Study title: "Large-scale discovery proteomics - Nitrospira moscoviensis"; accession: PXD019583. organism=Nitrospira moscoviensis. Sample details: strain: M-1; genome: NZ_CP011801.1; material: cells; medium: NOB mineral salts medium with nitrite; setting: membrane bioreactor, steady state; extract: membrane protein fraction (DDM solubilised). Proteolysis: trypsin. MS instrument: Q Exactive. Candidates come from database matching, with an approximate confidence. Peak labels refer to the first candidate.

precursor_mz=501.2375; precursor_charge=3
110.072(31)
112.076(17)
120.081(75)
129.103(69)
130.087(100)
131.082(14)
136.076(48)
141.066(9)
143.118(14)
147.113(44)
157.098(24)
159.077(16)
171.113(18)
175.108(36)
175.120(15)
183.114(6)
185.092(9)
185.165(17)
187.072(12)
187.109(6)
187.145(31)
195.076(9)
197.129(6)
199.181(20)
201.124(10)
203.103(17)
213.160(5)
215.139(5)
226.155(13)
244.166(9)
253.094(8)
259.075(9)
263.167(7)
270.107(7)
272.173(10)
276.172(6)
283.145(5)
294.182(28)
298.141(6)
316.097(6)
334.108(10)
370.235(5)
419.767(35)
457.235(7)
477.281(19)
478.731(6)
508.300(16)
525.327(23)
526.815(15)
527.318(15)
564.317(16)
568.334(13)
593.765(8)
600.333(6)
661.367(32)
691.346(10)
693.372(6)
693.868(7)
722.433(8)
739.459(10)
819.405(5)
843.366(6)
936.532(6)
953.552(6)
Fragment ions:
| m/z | ion |
|---|---|
| 147.113 | y1 |
| 294.182 | y2 |
| 691.346 | y5 |
| 819.405 | y6 |
| 478.731 | y7++ |
| 593.765 | y9++ |
| 203.103 | b2 |
| 129.103 | y1-H2O |
| 130.087 | y1-NH3 |
| 276.172 | y2-H2O |
| 185.092 | b2-H2O |
| 175.108 | a2 |
| 110.072 | Imm-H |
| 120.081 | Imm-F |
| 136.076 | Imm-Y |
Hits:
- TTIDDHQSFYFK	0.99
Chemical formula: C69H96N16O22 | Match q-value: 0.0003 | Protein match: Putative TonB-dependent receptor (NITMOv2_0554, A0A0K2G7T3) | Location: 313-324 | Protein's organism: Nitrospira moscoviensis | Neutral mass: 1500.691 Da